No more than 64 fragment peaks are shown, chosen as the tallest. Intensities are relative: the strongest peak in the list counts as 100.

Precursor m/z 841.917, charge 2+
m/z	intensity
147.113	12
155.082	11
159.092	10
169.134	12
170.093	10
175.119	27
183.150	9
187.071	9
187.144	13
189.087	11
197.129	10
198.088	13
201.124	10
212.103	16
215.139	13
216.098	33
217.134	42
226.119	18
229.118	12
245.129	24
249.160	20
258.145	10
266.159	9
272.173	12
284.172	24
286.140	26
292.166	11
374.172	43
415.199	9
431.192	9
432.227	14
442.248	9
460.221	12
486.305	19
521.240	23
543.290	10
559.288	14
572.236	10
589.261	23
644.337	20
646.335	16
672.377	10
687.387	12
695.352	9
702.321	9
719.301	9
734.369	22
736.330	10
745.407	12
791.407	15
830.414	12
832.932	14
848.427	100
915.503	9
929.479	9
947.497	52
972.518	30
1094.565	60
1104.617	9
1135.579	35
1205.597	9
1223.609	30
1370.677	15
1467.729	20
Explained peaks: 147.113 y1+, 284.172 y2+, 543.290 y5+, 644.337 y6+, 791.407 y7+, 848.427 y8+, 947.497 y9+, 1094.565 y10+, 1223.609 y11+, 1370.677 y12+, 1467.729 y13+, 734.369 y13++, 216.098 b2+, 460.221 b4+, 589.261 b5+, 736.330 b6+, 266.159 y2-H2O+, 830.414 y8-H2O+, 929.479 y9-H2O+, 1205.597 y11-H2O+, 198.088 b2-H2O+, 432.227 a4+, 155.082 int GP, 189.087 int TS, 217.134 int PF-CO, 245.129 int PF, 374.172 int PFE, 431.192 int GPFE, 521.240 int PFEF
Assignment: [+57.0215]-TGPFEFVGFTTSAHK (more likely than not, 70%)
Neutral mass: 1681.819 Da

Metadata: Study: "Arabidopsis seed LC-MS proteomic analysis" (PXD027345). The specimen is from Arabidopsis thaliana. The peptides result from digestion with trypsin. The fragmentation method was HCD, and the measurements were made on Q Exactive HF.